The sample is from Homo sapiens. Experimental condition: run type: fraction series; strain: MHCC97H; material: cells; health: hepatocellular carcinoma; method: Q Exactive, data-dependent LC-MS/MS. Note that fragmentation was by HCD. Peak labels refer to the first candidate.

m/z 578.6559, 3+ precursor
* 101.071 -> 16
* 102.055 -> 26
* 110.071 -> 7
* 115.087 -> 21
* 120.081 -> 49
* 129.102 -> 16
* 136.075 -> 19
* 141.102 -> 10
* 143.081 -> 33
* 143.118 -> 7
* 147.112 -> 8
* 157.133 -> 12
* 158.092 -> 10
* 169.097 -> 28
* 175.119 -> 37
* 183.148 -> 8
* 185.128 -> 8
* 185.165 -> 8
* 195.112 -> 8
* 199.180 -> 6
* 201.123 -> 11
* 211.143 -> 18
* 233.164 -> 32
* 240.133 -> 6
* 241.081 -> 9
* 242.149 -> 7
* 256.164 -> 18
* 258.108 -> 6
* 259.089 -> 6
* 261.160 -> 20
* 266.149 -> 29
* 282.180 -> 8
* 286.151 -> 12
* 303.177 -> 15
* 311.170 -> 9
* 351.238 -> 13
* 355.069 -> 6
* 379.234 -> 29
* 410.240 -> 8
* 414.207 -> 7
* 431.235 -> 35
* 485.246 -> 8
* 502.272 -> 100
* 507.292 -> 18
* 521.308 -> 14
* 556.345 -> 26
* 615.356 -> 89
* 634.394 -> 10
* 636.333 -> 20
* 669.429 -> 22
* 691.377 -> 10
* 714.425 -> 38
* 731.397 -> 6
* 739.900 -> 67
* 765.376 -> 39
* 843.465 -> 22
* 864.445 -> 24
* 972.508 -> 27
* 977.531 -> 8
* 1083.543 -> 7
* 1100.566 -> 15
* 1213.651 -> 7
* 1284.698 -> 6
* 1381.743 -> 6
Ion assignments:
y4	502.272
y5	615.356
y13^2	739.900
y6	714.425
y1	175.119
y3	431.235
b2	143.081
int. ALPP	379.234
int. PPA	266.149
int. PA	169.097
y8	972.508
immonium E	102.055
y7	843.465
a2	115.087
int. PPAIQE	636.333
int. LP	211.143
b3	256.164
int. PPAIQ	507.292
immonium Q	101.071
y2	303.177
y9	1100.566
b6	521.308
int. AL-28	157.133
y2-17	286.151
int. PA-28	141.102
y1-17	158.092
y12^2	691.377
b7	634.394
int. PP	195.112
int. AL	185.128
y4-17	485.246
int. ALP	282.180
int. LP-28	183.148
int. PAIQ	410.240
int. IQ	242.149
y10	1213.651
y9-17	1083.543
y3-17	414.207
int. QE	258.108
y12	1381.743
y11	1284.698
Rank 1: AALPPAIQEEVLAQQR
Reliability: 99%
Chemical formula: C76H128N22O24; Calculated mass: 1732.9472 Da; Mass error: -0.8 ppm; Bond coverage: 14 of 15; Source protein: E3 ubiquitin-protein ligase HUWE1 (HUWE1, Q7Z6Z7); Position in protein: 3023-3038